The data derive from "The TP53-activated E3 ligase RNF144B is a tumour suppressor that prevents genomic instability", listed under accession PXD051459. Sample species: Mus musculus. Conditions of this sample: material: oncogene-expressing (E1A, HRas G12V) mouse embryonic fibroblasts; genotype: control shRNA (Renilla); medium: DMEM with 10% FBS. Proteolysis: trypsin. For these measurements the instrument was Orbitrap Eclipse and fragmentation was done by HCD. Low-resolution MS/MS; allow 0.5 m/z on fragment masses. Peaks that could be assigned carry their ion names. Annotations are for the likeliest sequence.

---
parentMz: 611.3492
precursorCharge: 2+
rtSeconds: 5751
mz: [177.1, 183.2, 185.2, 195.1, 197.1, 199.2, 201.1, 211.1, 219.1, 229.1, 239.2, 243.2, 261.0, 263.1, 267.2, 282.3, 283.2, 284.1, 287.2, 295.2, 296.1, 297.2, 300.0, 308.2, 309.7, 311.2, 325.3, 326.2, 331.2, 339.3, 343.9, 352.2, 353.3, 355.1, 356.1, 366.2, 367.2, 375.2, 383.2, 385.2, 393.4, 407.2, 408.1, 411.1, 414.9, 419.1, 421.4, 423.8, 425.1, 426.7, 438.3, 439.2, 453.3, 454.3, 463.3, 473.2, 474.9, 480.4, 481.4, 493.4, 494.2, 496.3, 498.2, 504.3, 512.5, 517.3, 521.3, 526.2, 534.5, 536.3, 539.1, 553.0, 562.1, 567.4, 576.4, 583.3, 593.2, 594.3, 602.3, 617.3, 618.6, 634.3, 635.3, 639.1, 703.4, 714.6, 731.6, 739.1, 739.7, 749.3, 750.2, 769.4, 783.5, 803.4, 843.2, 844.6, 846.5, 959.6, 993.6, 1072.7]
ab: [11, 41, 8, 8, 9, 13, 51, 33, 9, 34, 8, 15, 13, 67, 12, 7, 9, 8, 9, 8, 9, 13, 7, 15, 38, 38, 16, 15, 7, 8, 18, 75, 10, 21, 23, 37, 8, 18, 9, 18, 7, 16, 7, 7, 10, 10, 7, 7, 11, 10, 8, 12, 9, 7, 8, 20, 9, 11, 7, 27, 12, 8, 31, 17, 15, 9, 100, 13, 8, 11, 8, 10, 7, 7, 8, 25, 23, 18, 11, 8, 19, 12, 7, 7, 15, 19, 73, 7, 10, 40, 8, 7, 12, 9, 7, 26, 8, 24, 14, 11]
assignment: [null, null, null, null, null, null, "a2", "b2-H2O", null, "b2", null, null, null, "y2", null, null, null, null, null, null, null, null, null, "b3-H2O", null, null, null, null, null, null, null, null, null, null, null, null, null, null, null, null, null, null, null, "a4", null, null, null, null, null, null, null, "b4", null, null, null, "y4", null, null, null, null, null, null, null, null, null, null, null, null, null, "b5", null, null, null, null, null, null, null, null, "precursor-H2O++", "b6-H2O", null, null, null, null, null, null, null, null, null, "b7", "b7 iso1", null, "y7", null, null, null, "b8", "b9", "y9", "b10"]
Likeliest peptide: EVPLPVNPILM
Probability: 99%
Alternatives: n/a
Calculated mass: 1220.6839 Da | Precursor error: -0.0 ppm | Backbone bonds with an ion: 7 of 10 | Precursor neutral mass: 1220.684 Da | Residues whose order the peaks leave open: E1-V2, P3-L4, V6-N7